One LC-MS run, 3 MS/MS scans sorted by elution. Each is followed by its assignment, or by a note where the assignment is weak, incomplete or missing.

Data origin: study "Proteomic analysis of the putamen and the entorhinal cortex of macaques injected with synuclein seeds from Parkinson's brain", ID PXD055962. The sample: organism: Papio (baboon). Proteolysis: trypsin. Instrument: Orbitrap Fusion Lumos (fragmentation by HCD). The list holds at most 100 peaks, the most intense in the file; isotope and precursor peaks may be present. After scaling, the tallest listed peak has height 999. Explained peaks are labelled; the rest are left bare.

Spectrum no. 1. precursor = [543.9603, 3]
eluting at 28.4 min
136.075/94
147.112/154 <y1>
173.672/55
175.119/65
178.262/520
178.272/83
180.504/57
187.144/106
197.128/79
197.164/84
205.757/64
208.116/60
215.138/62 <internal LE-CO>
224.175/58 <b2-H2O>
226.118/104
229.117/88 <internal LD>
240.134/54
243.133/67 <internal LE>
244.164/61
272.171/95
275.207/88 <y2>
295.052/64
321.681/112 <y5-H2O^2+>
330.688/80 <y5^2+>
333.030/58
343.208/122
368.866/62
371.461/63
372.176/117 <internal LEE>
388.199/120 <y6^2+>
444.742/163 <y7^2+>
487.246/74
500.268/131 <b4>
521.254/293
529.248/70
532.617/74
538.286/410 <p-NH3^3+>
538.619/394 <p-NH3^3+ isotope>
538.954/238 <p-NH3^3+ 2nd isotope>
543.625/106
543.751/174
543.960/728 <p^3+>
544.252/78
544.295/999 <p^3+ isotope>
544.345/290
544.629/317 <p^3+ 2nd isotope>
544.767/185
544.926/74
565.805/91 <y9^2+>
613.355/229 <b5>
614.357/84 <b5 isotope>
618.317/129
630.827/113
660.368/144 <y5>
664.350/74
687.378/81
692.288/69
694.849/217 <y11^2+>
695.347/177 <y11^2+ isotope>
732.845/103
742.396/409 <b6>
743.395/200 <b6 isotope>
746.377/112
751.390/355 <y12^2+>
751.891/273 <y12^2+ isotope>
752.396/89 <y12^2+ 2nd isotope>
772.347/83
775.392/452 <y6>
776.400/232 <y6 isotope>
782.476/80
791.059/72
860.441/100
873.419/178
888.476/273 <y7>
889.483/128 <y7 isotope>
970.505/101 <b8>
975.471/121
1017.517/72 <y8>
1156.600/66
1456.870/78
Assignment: KLEELELDEQQKK (confident)

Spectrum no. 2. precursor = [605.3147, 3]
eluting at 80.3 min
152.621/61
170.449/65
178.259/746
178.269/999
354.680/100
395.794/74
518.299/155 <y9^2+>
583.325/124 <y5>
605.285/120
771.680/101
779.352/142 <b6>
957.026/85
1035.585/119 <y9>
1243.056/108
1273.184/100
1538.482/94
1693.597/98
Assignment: HPYFYAPELLFFAAK (tentative)

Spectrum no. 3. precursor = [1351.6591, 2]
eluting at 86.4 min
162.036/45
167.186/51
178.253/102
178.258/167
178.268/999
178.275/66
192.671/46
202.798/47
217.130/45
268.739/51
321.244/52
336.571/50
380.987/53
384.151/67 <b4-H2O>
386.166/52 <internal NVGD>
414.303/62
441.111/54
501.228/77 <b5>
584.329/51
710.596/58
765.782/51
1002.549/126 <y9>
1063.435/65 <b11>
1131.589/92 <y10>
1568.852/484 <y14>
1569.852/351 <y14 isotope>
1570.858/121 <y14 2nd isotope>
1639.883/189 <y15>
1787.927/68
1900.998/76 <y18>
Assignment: DATNVGDEGGFAPNILENSEALELVK (tentative)